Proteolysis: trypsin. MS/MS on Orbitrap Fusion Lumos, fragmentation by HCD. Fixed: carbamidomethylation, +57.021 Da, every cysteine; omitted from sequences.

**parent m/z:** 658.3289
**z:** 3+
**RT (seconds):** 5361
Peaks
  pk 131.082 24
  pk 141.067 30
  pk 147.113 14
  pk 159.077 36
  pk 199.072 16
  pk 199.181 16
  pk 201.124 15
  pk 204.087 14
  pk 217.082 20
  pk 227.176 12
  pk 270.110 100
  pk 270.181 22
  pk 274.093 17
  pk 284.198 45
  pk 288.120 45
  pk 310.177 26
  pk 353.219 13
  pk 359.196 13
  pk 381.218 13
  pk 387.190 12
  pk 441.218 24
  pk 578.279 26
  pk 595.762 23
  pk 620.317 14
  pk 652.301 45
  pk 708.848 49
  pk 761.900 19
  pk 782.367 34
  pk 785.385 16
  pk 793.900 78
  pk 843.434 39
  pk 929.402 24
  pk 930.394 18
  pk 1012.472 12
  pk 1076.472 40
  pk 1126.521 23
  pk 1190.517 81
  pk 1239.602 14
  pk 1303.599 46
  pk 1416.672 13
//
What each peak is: 131.08 a2; 141.07 b2-H2O; 147.11 y1; 159.08 b2; 199.07 internal-SE-H2O; 199.18 internal-LL-CO; 217.08 internal-SE; 227.18 internal-LL; 270.11 b3-H2O; 270.18 internal-VGL; 284.20 internal-GLL; 288.12 b3; 310.18 y2; 359.20 a4; 387.19 b4; 441.22 y3; 578.28 y4; 595.76 y9 2+; 652.30 y10 2+; 708.85 y11 2+; 761.90 y13-CH4SO 2+; 782.37 y6; 785.39 y13-NH3 2+; 793.90 y13 2+; 843.43 y14 2+; 929.40 y7; 1012.47 y8-CH4SO; 1076.47 y8; 1126.52 y9-CH4SO; 1190.52 y9; 1239.60 y10-CH4SO; 1303.60 y10
Shortlist: {"ASEVGLLLNFM(ox)GFHMYK": "99%"}
Molecular formula: C91H137N21O24S2 | Calculated mass: 1971.9587 Da | Error: +3.1 ppm | Explained intensity: 90% | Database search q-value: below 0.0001 | Measured neutral mass: 1971.965 Da